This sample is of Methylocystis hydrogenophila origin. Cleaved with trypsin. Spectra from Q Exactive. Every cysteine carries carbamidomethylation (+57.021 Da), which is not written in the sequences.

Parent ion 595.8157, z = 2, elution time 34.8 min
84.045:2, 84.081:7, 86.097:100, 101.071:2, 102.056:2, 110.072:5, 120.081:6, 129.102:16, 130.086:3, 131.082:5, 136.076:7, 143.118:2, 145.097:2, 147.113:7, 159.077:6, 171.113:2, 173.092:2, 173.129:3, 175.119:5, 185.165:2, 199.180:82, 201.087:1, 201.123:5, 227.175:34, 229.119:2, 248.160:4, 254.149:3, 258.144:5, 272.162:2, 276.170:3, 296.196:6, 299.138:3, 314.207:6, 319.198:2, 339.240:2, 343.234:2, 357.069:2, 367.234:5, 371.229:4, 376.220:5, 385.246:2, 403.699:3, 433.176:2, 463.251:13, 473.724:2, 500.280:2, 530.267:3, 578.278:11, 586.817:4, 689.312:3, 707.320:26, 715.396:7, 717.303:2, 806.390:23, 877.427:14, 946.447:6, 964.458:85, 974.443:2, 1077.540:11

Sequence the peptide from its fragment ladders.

The precursor sits at m/z 595.8157 with charge 2+, so the neutral mass is 1189.617 Da.

y ions, from the C-terminus, starting at water plus a proton (19.018):
y1 147.113: +128.095 = K
y2 248.160: +101.047 = T
y3 319.198: +71.038 = A
y4 376.220: +57.022 = G
y5 463.251: +87.031 = S
y6 578.278: +115.027 = D
y7 707.320: +129.042 = E
y8 806.390: +99.070 = V
y9 877.427: +71.037 = A
y10 964.458: +87.031 = S
y11 1077.540: +113.082 = L/I
Beyond the last y ion, up to the whole peptide (MH+): 113.08 = L/I

The b series is read from the N-terminus and starts from a proton (1.007):
b2 227.175: +226.168 = possibly L/I + L/I
b3 314.207: +87.032 = S
b4 385.246: +71.039 = A

Peptide match ILSAVEDSGATK; calc. mass 1189.619 Da. The mass differences alone cannot distinguish L from I.

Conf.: near certain
Peak annotations: 147.113 = y1+, 248.160 = y2+, 319.198 = y3+, 376.220 = y4+, 463.251 = y5+, 578.278 = y6+, 707.320 = y7+, 806.390 = y8+, 403.699 = y8++, 877.427 = y9+, 964.458 = y10+, 1077.540 = y11+, 227.175 = b2+, 314.207 = b3+, 385.246 = b4+, 129.102 = y1-H2O+, 130.086 = y1-NH3+, 689.312 = y7-H2O+, 946.447 = y10-H2O+, 473.724 = y10-H2O++, 530.267 = y11-H2O++, 296.196 = b3-H2O+, 367.234 = b4-H2O+, 199.180 = a2+, 586.817 = prec-H2O++, 131.082 = internal SA-CO, 143.118 = internal AV-CO, 145.097 = internal AT-CO, 159.077 = internal SA, 171.113 = internal AV, 173.092 = internal AT, 173.129 = internal LS-CO, 201.123 = internal LS, 229.119 = internal VE, 254.149 = internal LSA-H2O, 258.144 = internal SAV, 272.162 = internal LSA, 371.229 = internal LSAV, 84.045 = imm(E-H2O), 84.081 = imm(K-NH3), 86.097 = imm(L/I), 102.056 = imm(E)